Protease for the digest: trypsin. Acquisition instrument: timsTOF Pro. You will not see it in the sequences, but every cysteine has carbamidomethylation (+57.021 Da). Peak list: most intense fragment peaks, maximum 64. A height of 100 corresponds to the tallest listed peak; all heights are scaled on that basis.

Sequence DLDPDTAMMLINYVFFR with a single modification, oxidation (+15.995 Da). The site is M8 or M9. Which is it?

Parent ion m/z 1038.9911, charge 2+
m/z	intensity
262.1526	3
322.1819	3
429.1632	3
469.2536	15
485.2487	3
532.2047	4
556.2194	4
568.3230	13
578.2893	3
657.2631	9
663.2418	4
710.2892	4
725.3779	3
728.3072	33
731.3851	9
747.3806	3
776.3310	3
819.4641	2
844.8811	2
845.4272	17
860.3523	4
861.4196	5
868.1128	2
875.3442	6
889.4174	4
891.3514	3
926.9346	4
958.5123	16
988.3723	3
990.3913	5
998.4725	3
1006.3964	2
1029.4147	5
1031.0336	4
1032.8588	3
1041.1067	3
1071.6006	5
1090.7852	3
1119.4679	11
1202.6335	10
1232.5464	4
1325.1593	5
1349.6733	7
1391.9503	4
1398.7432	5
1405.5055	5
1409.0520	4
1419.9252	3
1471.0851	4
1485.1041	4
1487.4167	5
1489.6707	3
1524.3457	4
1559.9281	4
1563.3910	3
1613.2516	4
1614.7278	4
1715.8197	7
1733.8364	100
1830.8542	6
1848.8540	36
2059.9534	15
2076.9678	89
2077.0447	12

The ions b8+ at 875.3442 and y9+ at 1202.6335 fit M8 and not M9. The modified residue is M8: DLDPDTAM(+15.99)MLINYVFFR.

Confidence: high
Peaks accounted for: y2+ 322.1819, int. DPDT 429.1632, y3+ 469.2536, int. PDTAM(+15.99) 532.2047, b5+ 556.2194, y4+ 568.3230, b6+ 657.2631, int. PDTAM(+15.99)M 663.2418, b7-H2O+ 710.2892, b7+ 728.3072, y5+ 731.3851, y6+ 845.4272, b8+ 875.3442, y7+ 958.5123, b9-H2O+ 988.3723, y8+ 1071.6006, b10+ 1119.4679, y9+ 1202.6335, b11+ 1232.5464, y10+ 1349.6733, y14-H2O+ 1715.8197, y14+ 1733.8364, y15-H2O+ 1830.8542, y15+ 1848.8540, prec+ 2076.9678